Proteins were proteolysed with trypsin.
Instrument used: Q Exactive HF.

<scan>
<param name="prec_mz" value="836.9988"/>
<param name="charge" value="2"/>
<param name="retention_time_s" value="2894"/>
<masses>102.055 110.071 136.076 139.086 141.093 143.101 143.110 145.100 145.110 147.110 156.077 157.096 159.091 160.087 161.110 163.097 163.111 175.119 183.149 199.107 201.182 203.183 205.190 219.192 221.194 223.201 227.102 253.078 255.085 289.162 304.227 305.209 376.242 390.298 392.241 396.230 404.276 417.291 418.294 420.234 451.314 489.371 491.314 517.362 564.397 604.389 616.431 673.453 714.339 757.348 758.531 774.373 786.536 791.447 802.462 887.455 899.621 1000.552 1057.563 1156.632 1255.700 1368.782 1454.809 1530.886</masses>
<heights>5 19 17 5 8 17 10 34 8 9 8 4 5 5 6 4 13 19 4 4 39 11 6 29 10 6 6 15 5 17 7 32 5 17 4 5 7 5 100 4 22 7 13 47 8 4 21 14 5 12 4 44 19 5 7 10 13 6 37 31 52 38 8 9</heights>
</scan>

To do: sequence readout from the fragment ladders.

Precursor: m/z 836.9988; charge: 2+; neutral mass: 1671.983 Da.

Here is the y series, read from the C-terminus and starting from water plus a proton (19.018):
y1 175.119: +156.101 = R
y2 289.162: +114.043 = N
y 774.373: +485.211 = residues left unassigned
y 887.455: +113.082 = L/I
y 1057.563: +170.108 = a gap that could be A + V, or G + L/I
y 1156.632: +99.069 = V
y 1255.700: +99.068 = V
Difference between MH+ and the last y ion: 417.29 = L/I with the terminal +304.21

For the b series, read from the N-terminus and start from a proton (1.007):
b1 418.294: +417.287 = L/I with the terminal +304.21
b2 517.362: +99.068 = V
b3 616.431: +99.069 = V
b4 673.453: +57.022 = G
b5 786.536: +113.083 = L/I
b6 899.621: +113.085 = L/I

So far the sequence reads (itraq8)-LVVGLL<gap 485.211>NR, with masses in place of the unread parts. L stands for leucine or isoleucine, which have the same mass.

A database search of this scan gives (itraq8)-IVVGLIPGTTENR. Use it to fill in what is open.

485.211: PGTTE, 485.212 by calculation
Peptide mass: 1671.983 Da (calculated).

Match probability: 99%
Fragment annotation:
418.294: b1+
1255.700: y12+
517.362: b2+
774.373: y7+
1057.563: y10+
1156.632: y11+
616.431: b3+
786.536: b5+
175.119: y1+
390.298: a1+
289.162: y2+
673.453: b4+
899.621: b6+
757.348: y7-NH3+
887.455: y8+
489.371: a2+
102.055: E immonium
157.096: int(VG)